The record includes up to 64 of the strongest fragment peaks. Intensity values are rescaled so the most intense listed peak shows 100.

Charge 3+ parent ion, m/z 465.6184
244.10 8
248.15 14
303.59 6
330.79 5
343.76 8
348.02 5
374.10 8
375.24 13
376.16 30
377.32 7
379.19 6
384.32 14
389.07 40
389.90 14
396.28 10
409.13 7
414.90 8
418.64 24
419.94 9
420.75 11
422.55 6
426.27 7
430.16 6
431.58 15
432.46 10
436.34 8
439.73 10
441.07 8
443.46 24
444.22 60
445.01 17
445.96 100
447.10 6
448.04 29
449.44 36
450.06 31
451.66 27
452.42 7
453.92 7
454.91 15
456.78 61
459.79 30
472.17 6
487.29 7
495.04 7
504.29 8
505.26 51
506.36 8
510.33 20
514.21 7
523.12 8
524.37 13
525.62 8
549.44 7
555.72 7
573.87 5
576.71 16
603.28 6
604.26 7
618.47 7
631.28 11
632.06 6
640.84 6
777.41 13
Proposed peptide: [+229.1629]-FQLQATTK[+229.1629] (confidence 60%)
Peak annotations: 376.16 [y1]; 777.41 [y5]; 389.07 [y5^2]; 445.96 [y6^2]; 505.26 [b2]; 618.47 [b3]; 487.29 [b2-H2O]; 506.36 [b2 iso1]

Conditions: The sample was taken from Homo sapiens. Chemoproteomic target identification for a tau-aggregate clearing compound: SH-SY5Y cells were treated with photoaffinity/alkyne probe compounds with or without excess competitor compound, and probe-labelled proteins were enriched and quantified by TMT multiplexing. The study aims to find the protein targets (e.g. ER thioredoxin-domain proteins) that mediate tau aggregate clearance. Conditions of this sample: strain: SH-SY5Y; material: cell lysate; extract: streptavidin enrichment of probe-labelled proteins. Digest: trypsin. The instrument in this experiment was Orbitrap Fusion Lumos; ions were fragmented by CID. Low-resolution MS/MS; allow 0.5 m/z on fragment masses.